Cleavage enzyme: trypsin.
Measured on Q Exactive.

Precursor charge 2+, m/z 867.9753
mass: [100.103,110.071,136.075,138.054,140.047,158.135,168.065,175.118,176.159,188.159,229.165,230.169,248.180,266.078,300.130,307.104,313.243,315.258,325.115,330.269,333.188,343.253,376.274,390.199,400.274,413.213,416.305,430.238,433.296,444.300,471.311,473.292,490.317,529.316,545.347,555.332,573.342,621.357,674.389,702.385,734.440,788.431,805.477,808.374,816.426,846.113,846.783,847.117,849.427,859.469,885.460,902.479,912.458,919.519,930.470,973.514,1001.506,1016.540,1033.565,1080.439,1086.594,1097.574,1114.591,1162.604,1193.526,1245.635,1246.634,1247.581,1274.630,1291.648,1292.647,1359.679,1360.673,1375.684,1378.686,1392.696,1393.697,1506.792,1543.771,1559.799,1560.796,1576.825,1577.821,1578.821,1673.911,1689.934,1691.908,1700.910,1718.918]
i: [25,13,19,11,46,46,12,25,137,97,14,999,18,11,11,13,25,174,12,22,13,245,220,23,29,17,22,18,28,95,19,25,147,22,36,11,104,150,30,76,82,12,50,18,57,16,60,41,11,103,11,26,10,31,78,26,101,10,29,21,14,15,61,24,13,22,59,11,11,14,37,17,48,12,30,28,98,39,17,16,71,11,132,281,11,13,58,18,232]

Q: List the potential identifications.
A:
  (tmt)-LTEENNALMNK(tmt) (near certain)

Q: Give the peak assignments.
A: 376.274 is y1, 490.317 is y2, 621.357 is y3, 734.440 is y4, 805.477 is y5, 919.519 is y6, 1033.565 is y7, 1162.604 is y8, 1291.648 is y9, 1392.696 is y10, 343.253 is b1, 444.300 is b2, 573.342 is b3, 702.385 is b4, 816.426 is b5, 930.470 is b6, 1001.506 is b7, 1114.591 is b8, 1245.635 is b9, 1359.679 is b10, 473.292 is y2-17, 1016.540 is y7-17, 1274.630 is y9-17, 555.332 is b3-18, 912.458 is b6-18, 315.258 is a1, 416.305 is a2, 545.347 is a3, 674.389 is a4, 788.431 is a5, 902.479 is a6, 973.514 is a7, 1086.594 is a8, 300.130 is internal NNA, 413.213 is internal NNAL, 230.169 is tag ion

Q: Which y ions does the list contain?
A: y1, y2, y3, y4, y5, y6, y7, y8, y9 and y10.

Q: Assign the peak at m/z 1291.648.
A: Assignment for m/z 1291.648: y9, i.e. the last 9 residues (EENNALMNK), charge 1+.

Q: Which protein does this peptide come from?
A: Endothelin-converting enzyme 1 (NEMVEDRAFT_v1g157697, A7REV1), residues 103 to 113.